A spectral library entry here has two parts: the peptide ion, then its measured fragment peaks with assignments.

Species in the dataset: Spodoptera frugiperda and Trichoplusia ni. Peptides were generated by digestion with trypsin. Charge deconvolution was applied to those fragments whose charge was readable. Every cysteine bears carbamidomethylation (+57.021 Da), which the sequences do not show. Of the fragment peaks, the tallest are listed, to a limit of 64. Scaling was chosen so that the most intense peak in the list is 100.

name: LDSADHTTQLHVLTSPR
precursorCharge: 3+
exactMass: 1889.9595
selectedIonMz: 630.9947
data:
  136.076: 14
  147.113: 2
  156.168: 2
  175.120: 3  # y1
  178.208: 2
  178.240: 3
  187.145: 2
  199.180: 3
  201.123: 4  # a2
  202.658: 2
  215.139: 2
  229.118: 7  # b2
  235.144: 33
  242.149: 3
  262.151: 35
  263.139: 24
  272.172: 2  # y2
  318.095: 2
  345.700: 2
  376.224: 3
  405.237: 7  # y7++
  405.732: 2
  460.256: 8  # y4
  464.257: 2
  482.223: 2
  496.226: 2
  557.664: 2
  563.256: 8
  573.335: 34  # y5
  587.632: 3
  593.300: 6  # y16+++
  603.366: 6
  627.358: 3
  659.834: 2  # b12++
  672.405: 30  # y6
  686.382: 3  # y12-H2O++
  700.319: 7
  752.896: 3  # y13++
  757.339: 45
  766.879: 2  # b14++
  809.466: 12  # y7
  822.937: 2  # y15-H2O++
  867.375: 8
  868.379: 8
  885.399: 28
  969.443: 5  # b9
  970.430: 3
  998.477: 100
  1033.492: 5
  1054.494: 2
  1062.514: 2
  1082.510: 12  # b10
  1083.531: 6
  1097.558: 13
  1152.675: 3
  1180.623: 10
  1191.579: 5  # a11
  1219.579: 14  # b11
  1389.762: 9  # y12
  1662.845: 16
  1662.858: 18  # y15
  1757.535: 2
  1777.905: 7  # y16
  1872.949: 7
Match confidence: secure

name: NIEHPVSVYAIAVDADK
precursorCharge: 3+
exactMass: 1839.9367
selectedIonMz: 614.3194
data:
  120.081: 2
  129.102: 4  # y1-H2O
  130.086: 3  # y1-NH3
  134.286: 2
  136.065: 3
  136.076: 71  # Y immonium
  143.118: 3  # internal AV-CO
  147.113: 7  # y1
  154.912: 2
  155.117: 2
  157.134: 10  # internal AI-CO
  171.112: 3  # internal AV
  176.996: 2
  185.129: 9  # internal AI
  200.139: 17  # a2
  207.113: 4  # internal YA-CO
  211.406: 2
  215.139: 8
  221.128: 3
  222.964: 2
  228.134: 3  # b2
  235.108: 7  # internal YA
  244.131: 2  # y2-H2O
  262.139: 15  # y2
  267.109: 4  # internal EH
  284.050: 2
  286.141: 4  # internal AVD
  302.101: 2  # internal DAD
  333.177: 18  # y3
  355.122: 3
  356.072: 3
  357.069: 10
  357.178: 4  # b3
  358.067: 21
  366.491: 2
  380.193: 3  # b7-H2O++
  448.204: 29  # y4
  466.236: 3
  494.234: 23  # b4
  528.797: 3
  547.273: 45  # y5
  556.285: 3
  618.310: 100  # y6
  690.359: 3  # b6
  731.397: 56  # y7
  759.376: 23  # b7-H2O
  777.391: 18  # b7
  802.433: 53  # y8
  842.387: 3
  848.465: 3  # a8
  858.448: 46  # b8-H2O
  871.441: 4
  876.458: 69  # b8
  965.486: 11  # y9
  966.504: 9
  1039.522: 43  # b9
  1110.560: 59  # b10
  1554.767: 12
Match confidence: secure

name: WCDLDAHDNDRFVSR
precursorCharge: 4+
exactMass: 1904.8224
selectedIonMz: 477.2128
data:
  120.081: 5  # F immonium
  129.103: 3
  130.065: 8
  132.081: 13
  133.043: 7  # C(cam) immonium
  136.076: 2
  159.077: 2
  159.092: 44  # W immonium
  170.060: 57
  173.129: 6
  175.119: 6  # y1
  185.055: 3
  187.087: 2
  195.089: 2
  201.123: 11
  209.104: 3  # internal AH
  230.060: 5
  262.151: 2  # y2
  276.065: 16  # internal CD
  302.097: 3
  326.125: 2
  329.194: 2
  344.147: 2  # internal DLD
  406.870: 5
  444.539: 9  # y11+++
  472.954: 8  # precursor-NH3++++
  499.767: 2
  504.179: 2  # internal CDLD
  508.289: 2  # y4
  558.207: 2
  562.243: 2
  562.914: 2
  564.771: 2
  567.922: 5
  568.921: 7
  570.373: 4
  576.308: 2
  582.254: 2
  586.583: 2
  600.286: 2  # y10-NH3++
  609.805: 4
  627.375: 2
  641.326: 2
  664.389: 17  # y5
  671.307: 2
  740.400: 2
  752.410: 3
  785.364: 2
  855.463: 2
  876.456: 2
  893.459: 29  # y7
  991.471: 2
  1008.485: 53  # y8
  1145.544: 77  # y9
  1216.582: 100  # y10
  1313.596: 16  # y11-H2O
  1331.610: 86  # y11
  1444.698: 66  # y12
  1559.720: 51  # y13
  1702.730: 32  # y14-NH3
  1719.756: 37  # y14
  1742.724: 4
  1776.462: 10
  1889.821: 12
Match confidence: secure

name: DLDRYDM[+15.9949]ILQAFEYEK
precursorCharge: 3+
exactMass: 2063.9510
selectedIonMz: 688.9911
data:
  120.081: 7  # F immonium
  129.102: 5  # y1-H2O
  130.086: 2  # y1-NH3
  136.075: 4  # Y immonium
  138.054: 4
  147.112: 6  # y1
  168.065: 2
  175.118: 2
  186.076: 2
  191.118: 2  # internal AF-CO
  200.103: 2  # internal QA
  201.123: 18  # a2
  204.087: 11
  219.112: 4  # internal AF
  229.118: 5  # b2
  242.150: 5  # internal LQ
  258.145: 5  # y2-H2O
  265.116: 1  # internal EY-CO
  276.154: 7  # y2
  277.118: 8  # internal FE
  293.112: 4  # internal EY
  317.154: 4
  330.147: 4  # internal AFE-H2O
  348.155: 5  # internal AFE
  417.196: 1
  439.219: 16  # y3
  448.710: 3  # y7-H2O++
  458.203: 2
  459.189: 5
  463.189: 10  # b7++
  476.216: 2  # internal QAFE
  500.245: 2  # b4
  550.234: 6
  559.280: 6
  568.261: 12  # y4
  569.250: 2
  645.335: 5
  663.305: 1  # b5
  672.353: 2
  697.259: 11
  715.329: 26  # y5
  773.349: 2
  778.337: 43  # b6
  786.367: 44  # y6
  861.375: 15  # b7-CH4SO
  896.416: 9  # y7-H2O
  897.400: 38  # y7-NH3
  899.417: 4
  907.368: 3  # b7-H2O
  914.427: 43  # y7
  919.427: 2
  925.371: 100  # b7
  946.463: 21
  974.455: 10  # b8-CH4SO
  992.462: 4
  1010.463: 46  # a8
  1027.507: 22  # y8
  1038.221: 2
  1038.458: 70  # b8
  1041.469: 2
  1088.544: 2
  1123.552: 2
  1135.531: 5
  1151.535: 14  # b9
Match confidence: secure

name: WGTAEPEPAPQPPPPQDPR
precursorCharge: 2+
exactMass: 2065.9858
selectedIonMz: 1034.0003
data:
  159.092: 8  # W immonium
  175.117: 4  # y1
  199.106: 2  # internal EP-CO
  201.091: 2
  226.119: 8  # internal PQ
  227.103: 15  # internal EP
  272.172: 100  # y2
  324.157: 2  # internal PEP
  327.145: 3  # b3-H2O
  345.159: 4  # b3
  359.156: 5  # internal GTAE
  394.209: 4  # internal PAPQ
  395.191: 9  # internal PEPA
  411.162: 2
  438.187: 3
  452.240: 7
  499.230: 2
  500.213: 2
  517.244: 3  # a5
  527.227: 4  # b5-H2O
  545.238: 8  # b5
  556.288: 3  # y10-NH3++
  612.311: 4  # y5
  620.306: 4  # internal PEPAPQ
  632.306: 44  # internal PPPPQD
  709.365: 13  # y6
  771.333: 4  # b7
  774.376: 2
  806.414: 15  # y7
  857.420: 3
  903.471: 68  # y8
  921.424: 3  # b9-H2O
  1015.543: 3
  1025.509: 10
  1128.579: 50  # y10
  1164.538: 3  # b11
  1251.592: 16
  1252.621: 4
  1296.673: 35  # y12
  1522.778: 46  # y14
Match confidence: secure